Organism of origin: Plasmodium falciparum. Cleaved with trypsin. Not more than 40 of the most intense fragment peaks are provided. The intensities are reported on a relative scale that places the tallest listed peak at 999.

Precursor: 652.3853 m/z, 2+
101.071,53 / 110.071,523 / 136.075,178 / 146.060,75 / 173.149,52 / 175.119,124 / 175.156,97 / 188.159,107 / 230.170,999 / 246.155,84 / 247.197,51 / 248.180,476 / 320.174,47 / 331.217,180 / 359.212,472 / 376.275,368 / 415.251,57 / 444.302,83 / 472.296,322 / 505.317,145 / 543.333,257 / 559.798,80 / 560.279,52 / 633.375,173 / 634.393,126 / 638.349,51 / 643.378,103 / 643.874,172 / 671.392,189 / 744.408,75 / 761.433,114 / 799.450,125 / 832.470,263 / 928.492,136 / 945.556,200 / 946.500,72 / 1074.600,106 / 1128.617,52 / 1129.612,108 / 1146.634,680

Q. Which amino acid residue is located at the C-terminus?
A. Lysine, K.

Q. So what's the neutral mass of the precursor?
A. 1302.756 Da, found by subtracting 1.00728 from the m/z and multiplying the difference by 2.

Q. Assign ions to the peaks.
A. y1 (376.275), y2 (505.317), y3 (633.375), y4 (761.433), y5 (832.470), y6 (945.556), b1 (359.212), b2 (472.296), b3 (543.333), b4 (671.392), b5 (799.450), b6 (928.492), y4-NH3 (744.408), a1 (331.217), a2 (444.302), prec-H2O^2 (643.378), prec-NH3^2 (643.874), Q immonium (101.071), tag ion (230.170)

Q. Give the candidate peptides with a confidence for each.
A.
- (+229.16)-ELAQQEK(+229.16)	0.99